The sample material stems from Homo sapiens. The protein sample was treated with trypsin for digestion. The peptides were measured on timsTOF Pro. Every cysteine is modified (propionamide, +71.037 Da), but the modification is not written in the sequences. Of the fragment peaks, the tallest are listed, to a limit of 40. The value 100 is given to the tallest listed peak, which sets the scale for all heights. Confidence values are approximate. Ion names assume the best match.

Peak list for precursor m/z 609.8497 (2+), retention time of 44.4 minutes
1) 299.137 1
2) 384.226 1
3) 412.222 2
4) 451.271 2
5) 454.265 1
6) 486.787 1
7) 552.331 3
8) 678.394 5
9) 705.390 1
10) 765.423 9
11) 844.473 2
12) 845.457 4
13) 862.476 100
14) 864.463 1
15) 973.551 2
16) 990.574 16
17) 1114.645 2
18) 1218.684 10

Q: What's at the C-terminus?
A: The residue is arginine (R).

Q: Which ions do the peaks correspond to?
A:
m/z 862.476: y(7)
m/z 990.574: y(8)
m/z 1218.684: precursor
m/z 765.423: y(6)
m/z 678.394: y(5)
m/z 845.457: y(7)-NH3
m/z 552.331: y(9)++
m/z 973.551: y(8)-NH3
m/z 412.222: int. PSNI
m/z 844.473: y(7)-H2O
m/z 299.137: int. PSN
m/z 486.787: y(8)-H2O++
m/z 454.265: b(4)

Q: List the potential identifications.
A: DLKPSNILYR [0.99]

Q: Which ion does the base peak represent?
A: The peak at m/z 862.476 is y(7): the last 7 residues (PSNILYR), charge 1+.